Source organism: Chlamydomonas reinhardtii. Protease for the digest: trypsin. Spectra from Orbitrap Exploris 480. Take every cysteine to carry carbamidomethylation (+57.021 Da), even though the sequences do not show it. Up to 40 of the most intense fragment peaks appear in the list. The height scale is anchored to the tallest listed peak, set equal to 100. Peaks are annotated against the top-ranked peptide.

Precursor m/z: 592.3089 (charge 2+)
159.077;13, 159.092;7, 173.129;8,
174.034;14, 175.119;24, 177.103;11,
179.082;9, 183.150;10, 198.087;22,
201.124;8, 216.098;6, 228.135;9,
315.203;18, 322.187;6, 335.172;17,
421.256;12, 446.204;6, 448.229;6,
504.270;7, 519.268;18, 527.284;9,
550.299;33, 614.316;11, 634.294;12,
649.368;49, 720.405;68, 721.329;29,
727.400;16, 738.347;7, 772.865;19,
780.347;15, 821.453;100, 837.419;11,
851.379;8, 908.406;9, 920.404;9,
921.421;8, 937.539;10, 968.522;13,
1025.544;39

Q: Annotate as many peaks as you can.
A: 175.119 y1, 322.187 y2, 421.256 y3, 550.299 y4, 649.368 y5, 720.405 y6, 821.453 y7, 968.522 y8, 1025.544 y9, 159.077 b2, 216.098 b3, 504.270 y9-H2O²⁺, 198.087 b3-H2O, 446.204 b5-H2O

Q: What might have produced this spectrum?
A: ASGFTAVEVFR (almost certain, 99%)